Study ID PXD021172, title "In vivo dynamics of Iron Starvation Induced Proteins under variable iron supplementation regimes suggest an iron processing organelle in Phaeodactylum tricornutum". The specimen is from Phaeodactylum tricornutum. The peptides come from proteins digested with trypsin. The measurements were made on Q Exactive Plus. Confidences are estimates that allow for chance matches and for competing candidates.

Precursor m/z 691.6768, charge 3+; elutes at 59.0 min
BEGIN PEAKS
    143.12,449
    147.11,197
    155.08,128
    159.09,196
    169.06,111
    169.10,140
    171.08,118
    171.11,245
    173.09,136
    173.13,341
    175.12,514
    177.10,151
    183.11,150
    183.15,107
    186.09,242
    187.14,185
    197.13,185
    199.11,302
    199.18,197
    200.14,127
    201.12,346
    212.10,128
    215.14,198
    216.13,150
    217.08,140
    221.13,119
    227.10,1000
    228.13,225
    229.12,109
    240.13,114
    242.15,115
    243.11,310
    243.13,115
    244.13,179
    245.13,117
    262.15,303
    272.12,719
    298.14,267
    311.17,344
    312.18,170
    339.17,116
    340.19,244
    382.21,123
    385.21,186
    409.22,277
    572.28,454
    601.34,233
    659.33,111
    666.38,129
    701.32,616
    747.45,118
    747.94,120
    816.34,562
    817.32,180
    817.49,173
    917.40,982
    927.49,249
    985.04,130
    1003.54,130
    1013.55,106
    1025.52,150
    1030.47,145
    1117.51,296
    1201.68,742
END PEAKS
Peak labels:
175.12: y1 +R
262.15: y2 +S
409.22: y3 +F
572.28: y4 +Y
701.32: y5 +E
816.34: y6 +D
917.40: y7 +T
1030.47: y8 +I
1117.51: y9 +S
272.12: b2 +[Carbamidomethyl]-VD
385.21: b3 +I
245.13: y2-NH3
1025.52: b10-H2O
244.13: a2
First choice: [Carbamidomethyl]-VDISKVDAASITDEYFSR - 70%; or another sequence or form - 30%
Precursor neutral mass: 2072.009 Da